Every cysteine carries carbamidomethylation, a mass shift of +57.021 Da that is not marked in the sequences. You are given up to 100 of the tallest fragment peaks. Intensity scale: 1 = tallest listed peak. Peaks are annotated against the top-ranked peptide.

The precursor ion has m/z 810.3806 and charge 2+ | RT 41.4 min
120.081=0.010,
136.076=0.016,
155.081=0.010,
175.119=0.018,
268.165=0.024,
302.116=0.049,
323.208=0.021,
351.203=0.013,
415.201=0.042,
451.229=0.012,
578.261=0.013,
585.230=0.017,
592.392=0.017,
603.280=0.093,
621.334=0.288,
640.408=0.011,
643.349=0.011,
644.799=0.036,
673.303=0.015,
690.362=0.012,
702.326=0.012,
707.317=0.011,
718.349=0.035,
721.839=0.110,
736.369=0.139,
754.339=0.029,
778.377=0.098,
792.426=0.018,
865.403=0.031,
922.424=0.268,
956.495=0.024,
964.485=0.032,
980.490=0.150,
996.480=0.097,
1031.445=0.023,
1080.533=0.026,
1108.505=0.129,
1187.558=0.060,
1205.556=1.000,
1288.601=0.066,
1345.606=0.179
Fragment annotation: y1 at 175.119; y3 at 451.229; y5 at 621.334; y7 at 865.403; y8 at 922.424; y9 at 1108.505; y10 at 1205.556; y10++ at 603.280; b3 at 268.165; b4 at 415.201; y6-H2O at 718.349; y11-CH4SO at 1288.601; y12-CH4SO at 1345.606; b4-CH4SO at 351.203; precursor-CH4SO++ at 778.377; internal PG at 155.081; internal PGM(ox) at 302.116; internal PWGEN(deam) at 585.230; Imm-F at 120.081
Ranked matches:
  LPGM(ox)PWGEN(deam)GLFER (almost certain)
Molecular formula: C73H106N18O22S
Mass error: +1.0 ppm
Intensity explained: 73%
Cleavages seen: 8 of 13
Observed mass: 1618.747 Da

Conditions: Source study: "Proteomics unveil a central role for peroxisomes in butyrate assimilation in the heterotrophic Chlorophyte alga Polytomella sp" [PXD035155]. Organism(s): Polytomella sp. SAG 198.80. Digest: trypsin. Instrument for these spectra: Q Exactive HF.